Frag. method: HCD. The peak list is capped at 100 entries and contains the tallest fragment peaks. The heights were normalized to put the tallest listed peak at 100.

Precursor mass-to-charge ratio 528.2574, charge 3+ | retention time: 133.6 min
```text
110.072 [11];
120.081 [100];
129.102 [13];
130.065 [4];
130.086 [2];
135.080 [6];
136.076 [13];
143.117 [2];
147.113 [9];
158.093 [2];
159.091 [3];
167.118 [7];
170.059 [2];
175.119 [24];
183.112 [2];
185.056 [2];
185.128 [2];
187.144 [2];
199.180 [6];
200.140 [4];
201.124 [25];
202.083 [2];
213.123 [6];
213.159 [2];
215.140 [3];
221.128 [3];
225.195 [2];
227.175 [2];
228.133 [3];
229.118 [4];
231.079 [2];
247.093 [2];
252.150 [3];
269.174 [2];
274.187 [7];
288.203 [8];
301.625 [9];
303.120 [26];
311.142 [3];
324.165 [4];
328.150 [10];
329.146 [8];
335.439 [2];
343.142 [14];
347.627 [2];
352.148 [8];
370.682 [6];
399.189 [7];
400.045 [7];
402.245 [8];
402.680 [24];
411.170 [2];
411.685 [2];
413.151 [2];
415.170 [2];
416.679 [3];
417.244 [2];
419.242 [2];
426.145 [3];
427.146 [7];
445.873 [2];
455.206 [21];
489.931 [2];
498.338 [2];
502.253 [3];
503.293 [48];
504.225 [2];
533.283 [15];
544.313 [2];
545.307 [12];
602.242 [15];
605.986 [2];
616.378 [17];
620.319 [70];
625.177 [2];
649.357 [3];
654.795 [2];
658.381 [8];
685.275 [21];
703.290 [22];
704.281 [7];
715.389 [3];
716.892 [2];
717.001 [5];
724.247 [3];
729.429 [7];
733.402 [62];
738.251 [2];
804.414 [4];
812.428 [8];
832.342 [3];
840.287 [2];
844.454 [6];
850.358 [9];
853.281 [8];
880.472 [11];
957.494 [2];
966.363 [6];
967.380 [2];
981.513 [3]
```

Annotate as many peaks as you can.
120.081 immonium F, 620.319 y5+, 733.402 y6+, 201.124 internal LS, 175.119 y1+, 703.290 b6+, 455.206 b4+, 685.275 b6-H2O+, 602.242 b5+, 533.283 y4+, 343.142 b6-H2O++, 110.072 immonium H, 880.472 y7+, 301.625 b5++, 850.358 b7+, 288.203 y2+, 352.148 b6++, 324.165 b3+, 416.679 b7-H2O++, 981.513 y8+, 715.389 y6-H2O+, 832.342 b7-H2O+, 419.242 y3+, 183.112 internal LS-H2O, 158.093 y1-NH3+, 202.083 internal SN

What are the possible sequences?
HSVMM[+15.9949]TFLSNMLR (0.95)